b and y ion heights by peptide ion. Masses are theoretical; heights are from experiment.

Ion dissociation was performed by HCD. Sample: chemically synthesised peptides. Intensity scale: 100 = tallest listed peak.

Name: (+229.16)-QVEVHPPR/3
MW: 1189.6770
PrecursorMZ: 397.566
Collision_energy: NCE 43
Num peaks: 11
175.119 100 y1
185.116 3 y3++
253.645 5 y4++
272.172 33 y2
358.229 76 b1
369.224 73 y3
457.297 56 b2
506.283 9 y4
586.340 86 b3
605.352 4 y5
685.408 9 b4

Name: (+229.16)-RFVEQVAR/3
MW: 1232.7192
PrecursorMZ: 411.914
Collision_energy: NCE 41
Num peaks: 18
175.119 100 y1
193.639 39 b1++
246.156 38 y2
267.173 9 b2++
316.708 9 b3++
345.224 29 y3
381.229 55 b4++
386.271 6 b1
445.258 49 b5++
473.283 39 y4
494.793 6 b6++
533.340 3 b2
602.326 33 y5
632.408 2 b3
701.394 15 y6
761.451 19 b4
848.462 20 y7
889.509 12 b5

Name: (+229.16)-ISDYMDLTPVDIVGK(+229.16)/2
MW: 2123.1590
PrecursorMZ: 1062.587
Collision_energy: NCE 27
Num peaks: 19
343.254 51 b1
376.276 33 y1
430.286 15 b2
433.297 79 y2
532.366 32 y3
545.313 100 b3
645.450 72 y4
708.377 19 b4
760.477 16 y5
839.417 19 b5
954.444 88 b6
956.598 91 y7
1057.646 37 y8
1067.528 33 b7
1168.576 66 b8
1170.729 45 y9
1285.756 9 y10
1479.724 11 b11
1579.860 10 y12

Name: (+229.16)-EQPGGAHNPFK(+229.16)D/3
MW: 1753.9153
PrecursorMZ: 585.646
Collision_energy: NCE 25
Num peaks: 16
368.216 4 y4++
425.237 3 y5++
453.735 22 b7++
487.271 2 b2
491.303 3 y2
493.766 4 y6++
510.757 56 b8++
559.283 2 b9++
586.307 100 y9++
634.833 1 y10++
638.371 3 y3
735.424 38 y4
769.404 9 b6
849.467 8 y5
906.463 3 b7
1020.506 2 b8

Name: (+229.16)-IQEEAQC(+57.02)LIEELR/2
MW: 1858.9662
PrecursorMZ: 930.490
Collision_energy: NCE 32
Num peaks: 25
175.119 58 y1
288.203 87 y2
343.254 100 b1
417.246 39 y3
471.313 47 b2
546.288 20 y4
600.355 40 b3
659.372 14 y5
729.398 53 b4
759.367 1 y12++
772.456 17 y6
800.435 30 b5
928.494 35 b6
932.487 17 y7
1060.546 23 y8
1088.524 31 b7
1131.583 46 y9
1201.608 39 b8
1260.625 42 y10
1314.693 26 b9
1389.668 30 y11
1443.735 26 b10
1517.726 77 y12
1572.778 35 b11
1685.862 15 b12

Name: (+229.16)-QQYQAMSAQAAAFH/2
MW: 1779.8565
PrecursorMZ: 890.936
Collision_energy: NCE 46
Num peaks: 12
156.077 100 y1
303.145 11 y2
358.180 1 y7++
358.229 33 b1
374.182 2 y3
486.287 44 b2
649.351 23 b3
777.409 33 b4
848.446 28 b5
979.487 7 b6
1066.519 5 b7
1137.556 2 b8

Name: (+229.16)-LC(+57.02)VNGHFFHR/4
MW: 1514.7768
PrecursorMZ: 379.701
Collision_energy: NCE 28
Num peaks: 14
156.593 1 y2++
175.119 30 y1
312.178 18 y2
343.254 75 b1
372.190 40 y5++
400.701 33 y6++
457.723 53 y7++
459.246 38 y3
503.285 100 b2
507.257 12 y8++
602.353 9 b3
606.315 72 y4
743.374 5 y5
800.395 4 y6

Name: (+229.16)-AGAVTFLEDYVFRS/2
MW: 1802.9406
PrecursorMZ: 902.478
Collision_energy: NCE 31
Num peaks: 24
262.151 7 y2
301.207 33 b1
358.229 13 b2
409.219 6 y3
429.266 39 b3
508.288 4 y4
528.334 39 b4
629.382 21 b5
671.351 100 y5
776.450 17 b6
786.378 19 y6
849.956 32 b13++
889.534 12 b7
915.421 7 y7
1018.577 11 b8
1028.505 5 y8
1133.604 41 b9
1175.573 6 y9
1276.621 10 y10
1296.667 4 b10
1375.689 4 y11
1395.736 3 b11
1446.726 1 y12
1503.748 3 y13

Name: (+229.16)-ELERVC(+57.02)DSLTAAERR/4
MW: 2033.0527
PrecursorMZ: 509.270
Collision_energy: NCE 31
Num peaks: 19
166.114 5 y2++
175.119 4 y1
352.196 1 y6++
379.224 2 b4++
452.254 7 y8++
478.581 4 y12+++
509.767 100 y9++
559.290 2 y14+++
566.287 7 b7++
589.783 6 y10++
601.339 2 b3
602.337 3 y5
609.803 8 b8++
620.654 6 b14+++
639.317 3 y11++
666.345 6 b9++
716.869 3 b10++
752.387 1 b11++
852.427 4 b13++

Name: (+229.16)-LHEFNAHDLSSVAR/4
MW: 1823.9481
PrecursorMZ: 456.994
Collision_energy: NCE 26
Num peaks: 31
175.119 6 y1
240.660 19 b2++
246.156 8 y2
305.182 16 b3++
343.254 13 b1
345.224 8 y3
360.193 16 b7+++
378.716 5 b4++
398.535 100 b8+++
432.257 29 y4
435.737 19 b5++
436.230 22 b9+++
442.733 7 y8++
465.240 8 b10+++
471.256 23 b6++
478.251 4 y9++
480.313 19 b2
494.908 1 y13+++
519.289 72 y5
535.273 10 y10++
539.785 5 b7++
597.299 42 b8++
608.807 17 y11++
632.373 22 y6
653.841 2 b9++
673.328 12 y12++
740.873 1 b11++
747.400 19 y7
870.467 1 b5
884.458 4 y8
941.504 5 b6